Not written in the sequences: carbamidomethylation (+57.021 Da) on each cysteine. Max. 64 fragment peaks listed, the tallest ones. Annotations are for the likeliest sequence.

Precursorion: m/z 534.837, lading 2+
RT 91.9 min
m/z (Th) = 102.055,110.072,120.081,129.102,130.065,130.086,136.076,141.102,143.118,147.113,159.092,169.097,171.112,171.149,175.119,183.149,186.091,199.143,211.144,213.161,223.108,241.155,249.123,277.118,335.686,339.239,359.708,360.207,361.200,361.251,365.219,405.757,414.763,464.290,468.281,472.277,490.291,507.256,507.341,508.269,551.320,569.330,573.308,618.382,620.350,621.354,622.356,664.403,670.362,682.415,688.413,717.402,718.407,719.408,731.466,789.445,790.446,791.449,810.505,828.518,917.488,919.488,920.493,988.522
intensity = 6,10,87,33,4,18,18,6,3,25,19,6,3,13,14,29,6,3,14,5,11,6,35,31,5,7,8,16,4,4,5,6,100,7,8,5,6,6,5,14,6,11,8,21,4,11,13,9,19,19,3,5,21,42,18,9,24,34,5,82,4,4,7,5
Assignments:
  147.113 y1 +K
  490.291 y4 +ETI
  618.382 y5 +K
  731.466 y6 +L
  828.518 y7 +P
  414.763 y7^2
  241.155 b2 +(fo)-LV
  129.102 y1-18
  130.086 y1-17
  472.277 y4-18
  810.505 y7-18
  405.757 y7-18^2
  213.161 a2
  339.239 int PLK
  468.281 int PLKE
  569.330 int PLKET
  682.415 int PLKETI
  102.055 E immonium
Proposed sequence: (fo)-LVPLKETIK
Conf.: probable, 85%
Lower-ranked matches: n/a
Mods: formylation on the N-terminus; Explained intensity: 38%; Backbone bonds with an ion: 5 of 8; From protein: ATP synthase F(1) complex catalytic subunit beta, mitochondrial (Atp5f1b, P56480); Location: 481-489; Organism: Mus musculus

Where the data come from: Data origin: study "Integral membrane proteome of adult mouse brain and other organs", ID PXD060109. The origin of the sample is Mus musculus. Recorded for this sample: genotype: wild type; material: kidney; extract: integral membrane fraction (carbonate-extracted); time: adult. The digesting enzyme was trypsin.